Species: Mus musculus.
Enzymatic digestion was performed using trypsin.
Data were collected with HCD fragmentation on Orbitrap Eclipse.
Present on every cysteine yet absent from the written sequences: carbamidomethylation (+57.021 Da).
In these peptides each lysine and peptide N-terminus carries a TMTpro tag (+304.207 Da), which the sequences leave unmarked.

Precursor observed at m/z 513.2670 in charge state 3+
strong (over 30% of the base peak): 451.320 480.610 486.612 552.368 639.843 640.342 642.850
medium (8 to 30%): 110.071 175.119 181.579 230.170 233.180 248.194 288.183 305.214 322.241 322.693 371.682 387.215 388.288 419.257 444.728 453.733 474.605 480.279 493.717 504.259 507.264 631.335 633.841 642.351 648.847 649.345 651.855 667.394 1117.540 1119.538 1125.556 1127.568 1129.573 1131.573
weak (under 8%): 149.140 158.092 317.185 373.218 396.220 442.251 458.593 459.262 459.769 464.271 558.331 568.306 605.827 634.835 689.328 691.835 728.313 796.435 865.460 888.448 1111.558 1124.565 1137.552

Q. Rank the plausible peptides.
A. NRS[Phospho]EDTK (prob. 0.99)

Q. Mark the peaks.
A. 480.61 is parent-H3PO4+++, 451.32 is y1, 552.37 is y2, 305.21 is intact tag, 444.73 is b5-H3PO4++, 1119.54 is y6, 322.69 is b3-H3PO4++, 493.72 is b5++, 288.18 is b2++, 507.26 is parent-H2O+++, 667.39 is y3, 419.26 is b1, 371.68 is b3++, 387.22 is b4-H3PO4++, 796.44 is y4, 888.45 is b5-H3PO4, 865.46 is y5-H3PO4, 558.33 is b2-NH3

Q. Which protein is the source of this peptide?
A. Serine/threonine-protein kinase WNK1 (Wnk1, P83741), residues 1870 to 1876.

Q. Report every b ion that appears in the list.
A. b1, b2, b3 and b5.

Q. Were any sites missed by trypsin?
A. Yes: after R2 (1 in all).

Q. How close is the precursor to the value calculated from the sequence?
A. A theoretical m/z of 513.2671 puts the error at -0.2 ppm.